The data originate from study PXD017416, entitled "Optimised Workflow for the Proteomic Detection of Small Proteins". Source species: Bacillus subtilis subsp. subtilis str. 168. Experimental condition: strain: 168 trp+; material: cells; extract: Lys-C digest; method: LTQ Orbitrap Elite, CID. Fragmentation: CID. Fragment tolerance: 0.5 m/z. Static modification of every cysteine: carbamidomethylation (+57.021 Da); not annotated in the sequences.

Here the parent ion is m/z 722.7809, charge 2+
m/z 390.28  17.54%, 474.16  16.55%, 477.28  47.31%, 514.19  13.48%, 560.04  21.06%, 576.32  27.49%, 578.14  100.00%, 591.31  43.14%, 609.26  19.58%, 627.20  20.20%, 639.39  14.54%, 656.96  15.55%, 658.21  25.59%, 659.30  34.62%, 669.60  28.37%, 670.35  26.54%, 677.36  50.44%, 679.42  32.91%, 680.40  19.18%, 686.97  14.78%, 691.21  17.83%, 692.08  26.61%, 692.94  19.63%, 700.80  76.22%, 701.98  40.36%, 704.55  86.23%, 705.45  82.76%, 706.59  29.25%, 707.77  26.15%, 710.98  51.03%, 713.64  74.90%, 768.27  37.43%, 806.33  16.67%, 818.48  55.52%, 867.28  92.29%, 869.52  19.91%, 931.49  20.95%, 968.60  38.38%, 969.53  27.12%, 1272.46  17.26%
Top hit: SSDGEYEVSCGTGP
ID confidence: high
Close rivals: n/a
Precursor mass error: +0.9 ppm
Cleavages seen: 4 of 13
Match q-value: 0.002
Residues whose order the peaks leave open: S1-Y6, S9-T12, G13-P14
Fragment matches: 578.14 (y(6)) | 867.28 (b(8)) | 713.64 (p-H2O^2) | 677.36 (y(7)) | 768.27 (b(7)) | 1272.46 (b(12)) | 806.33 (y(8)) | 639.39 (b(6))